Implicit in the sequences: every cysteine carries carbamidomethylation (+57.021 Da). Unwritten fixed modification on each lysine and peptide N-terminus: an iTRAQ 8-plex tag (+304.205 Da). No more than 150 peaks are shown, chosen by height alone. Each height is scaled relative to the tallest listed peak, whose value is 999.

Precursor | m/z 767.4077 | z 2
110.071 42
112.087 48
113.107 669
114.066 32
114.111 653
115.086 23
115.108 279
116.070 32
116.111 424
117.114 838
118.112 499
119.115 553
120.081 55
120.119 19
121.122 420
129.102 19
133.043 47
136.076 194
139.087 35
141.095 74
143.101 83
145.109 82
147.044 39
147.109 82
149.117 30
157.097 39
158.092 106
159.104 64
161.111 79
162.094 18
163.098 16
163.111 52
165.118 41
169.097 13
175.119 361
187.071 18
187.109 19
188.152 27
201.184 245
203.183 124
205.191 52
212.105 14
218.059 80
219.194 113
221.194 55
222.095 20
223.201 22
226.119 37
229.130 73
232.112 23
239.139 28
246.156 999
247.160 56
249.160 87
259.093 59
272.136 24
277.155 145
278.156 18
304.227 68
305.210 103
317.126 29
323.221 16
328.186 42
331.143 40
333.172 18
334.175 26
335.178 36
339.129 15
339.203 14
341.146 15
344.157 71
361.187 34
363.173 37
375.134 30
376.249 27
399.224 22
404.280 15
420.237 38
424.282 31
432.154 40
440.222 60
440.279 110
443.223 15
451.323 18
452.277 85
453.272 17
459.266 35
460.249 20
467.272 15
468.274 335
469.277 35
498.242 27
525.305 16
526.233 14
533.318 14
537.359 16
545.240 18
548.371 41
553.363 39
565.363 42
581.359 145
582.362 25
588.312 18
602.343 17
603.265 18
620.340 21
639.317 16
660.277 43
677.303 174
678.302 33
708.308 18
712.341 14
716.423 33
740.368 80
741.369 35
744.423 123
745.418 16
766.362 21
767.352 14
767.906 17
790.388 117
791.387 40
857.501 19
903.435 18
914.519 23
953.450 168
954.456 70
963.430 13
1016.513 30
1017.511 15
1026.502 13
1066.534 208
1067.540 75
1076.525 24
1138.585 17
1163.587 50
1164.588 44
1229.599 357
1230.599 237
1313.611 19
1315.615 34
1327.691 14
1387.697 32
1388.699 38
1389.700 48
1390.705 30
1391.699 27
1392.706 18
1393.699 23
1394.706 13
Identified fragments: 112.087 Imm-R-NH3; 113.107 reporter ion; 114.111 reporter ion; 115.108 reporter ion; 116.111 reporter ion; 117.114 reporter ion; 118.112 reporter ion; 119.115 reporter ion; 120.119 reporter ion; 121.122 reporter ion; 133.043 Imm-C(cam); 136.076 Imm-Y; 158.092 y1-NH3; 175.119 y1; 187.071 int(DA); 218.059 int(GC); 229.130 y2-NH3; 246.156 y2; 247.160 y2 iso1; 249.160 int(LY-CO); 277.155 int(LY); 278.156 int(LY) iso1; 305.210 cleaved tag; 317.126 int(GCV); 331.143 int(IGC); 334.175 int(YIG); 344.157 y3-NH3; 361.187 y3; 375.134 int(CVD); 432.154 int(GCVD); 440.279 a1; 443.223 y4-NH3; 460.249 y4; 468.274 b1; 469.277 b1 iso1; 553.363 a2; 581.359 b2; 582.362 b2 iso1; 660.277 y6-NH3; 677.303 y6; 678.302 y6 iso1; 716.423 a3; 744.423 b3; 790.388 y7; 791.387 y7 iso1; 857.501 b4; 953.450 y8; 954.456 y8 iso1; 1066.534 y9; 1067.540 y9 iso1
Proposed peptide: YLYIGCVDAR
Estimated probability: 0.99
Modifications: only the fixed ones; Calculated monoisotopic mass: 1532.7964 Da; Backbone bonds with an ion: 8 of 9; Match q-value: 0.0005

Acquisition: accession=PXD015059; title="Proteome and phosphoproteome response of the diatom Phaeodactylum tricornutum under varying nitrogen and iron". The origin of the sample is Phaeodactylum tricornutum. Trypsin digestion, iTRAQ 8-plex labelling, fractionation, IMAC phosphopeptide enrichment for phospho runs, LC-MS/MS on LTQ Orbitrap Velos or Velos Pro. Sample details: material: cells. Enzyme: trypsin. The spectra were recorded on LTQ Orbitrap Velos.